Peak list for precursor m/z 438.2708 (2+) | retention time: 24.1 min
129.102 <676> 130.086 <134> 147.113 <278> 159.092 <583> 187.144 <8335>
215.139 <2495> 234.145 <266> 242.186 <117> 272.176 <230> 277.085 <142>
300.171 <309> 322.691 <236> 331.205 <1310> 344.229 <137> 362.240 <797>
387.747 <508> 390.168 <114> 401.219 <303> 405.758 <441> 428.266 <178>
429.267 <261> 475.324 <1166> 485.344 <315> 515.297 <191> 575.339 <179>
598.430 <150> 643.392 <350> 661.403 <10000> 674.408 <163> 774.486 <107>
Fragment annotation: 147.113 y1, 234.145 y2, 362.240 y3, 475.324 y4, 661.403 y5, 331.205 y5^2+, 774.486 y6, 387.747 y6^2+, 215.139 b2, 401.219 b3, 129.102 y1-H2O, 130.086 y1-NH3, 344.229 y3-H2O, 643.392 y5-H2O, 322.691 y5-NH3^2+, 187.144 a2, 429.267 prec-H2O^2+, 242.186 internal IK, 272.176 internal IW-CO, 300.171 internal IW, 428.266 internal WIK, 515.297 internal WIKS, 159.092 W immonium
Proposed peptide: TIWIKSK (very high, 99%)
Mods: none | Calculated mass: 874.5276 Da | Precursor error: -0.7 ppm | Order taken from the database: none

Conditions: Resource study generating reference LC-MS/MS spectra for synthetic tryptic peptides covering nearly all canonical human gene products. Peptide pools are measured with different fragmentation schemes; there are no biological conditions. Conditions of this sample: run type: standard. How were the ions fragmented? By HCD. No biological sample was used; the peptides were synthesised.